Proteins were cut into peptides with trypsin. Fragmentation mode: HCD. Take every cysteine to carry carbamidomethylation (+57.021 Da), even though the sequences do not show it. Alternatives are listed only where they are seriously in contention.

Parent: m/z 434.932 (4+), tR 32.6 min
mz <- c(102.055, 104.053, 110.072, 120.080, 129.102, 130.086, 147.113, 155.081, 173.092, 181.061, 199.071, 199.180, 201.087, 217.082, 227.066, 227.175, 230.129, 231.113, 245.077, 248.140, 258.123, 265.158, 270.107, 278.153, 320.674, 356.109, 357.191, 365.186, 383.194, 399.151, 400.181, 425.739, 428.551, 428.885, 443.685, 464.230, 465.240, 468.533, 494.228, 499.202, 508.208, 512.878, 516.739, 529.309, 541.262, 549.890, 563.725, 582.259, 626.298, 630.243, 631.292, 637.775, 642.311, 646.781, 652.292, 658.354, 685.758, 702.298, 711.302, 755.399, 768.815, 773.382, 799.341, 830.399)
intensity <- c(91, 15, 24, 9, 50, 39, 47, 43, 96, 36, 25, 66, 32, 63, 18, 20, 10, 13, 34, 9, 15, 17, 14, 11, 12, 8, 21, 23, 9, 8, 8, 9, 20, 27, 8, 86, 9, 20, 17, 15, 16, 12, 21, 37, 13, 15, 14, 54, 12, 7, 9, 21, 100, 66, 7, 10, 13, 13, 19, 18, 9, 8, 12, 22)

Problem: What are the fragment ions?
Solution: 147.113 [y1]; 278.153 [y2]; 365.186 [y3]; 494.228 [y4]; 631.292 [y5]; 516.739 [y8^2+]; 582.259 [y9^2+]; 646.781 [y10^2+]; 711.302 [y11^2+]; 768.815 [y12^2+]; 512.878 [y12^3+]; 201.087 [b2]; 129.102 [y1-H2O]; 130.086 [y1-NH3]; 637.775 [y10-H2O^2+]; 702.298 [y11-H2O^2+]; 173.092 [a2]; 102.055 [imm. E]; 104.053 [imm. M]; 110.072 [imm. H]

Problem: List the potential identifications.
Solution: AEDEEMNRMHESMK, 99%

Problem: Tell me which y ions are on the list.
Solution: y1, y2, y3, y4, y5, y8, y9, y10, y11 and y12.

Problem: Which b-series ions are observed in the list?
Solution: b2.

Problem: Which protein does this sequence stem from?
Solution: Guanine nucleotide-binding protein G(i) subunit alpha-3 (GNAI3, P08754), residues 235 to 248; the same sequence is also encoded elsewhere (other genes: 2).

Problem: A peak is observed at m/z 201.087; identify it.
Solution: m/z 201.087 is due to b2, that is, the first 2 residues (AE), charge 1+.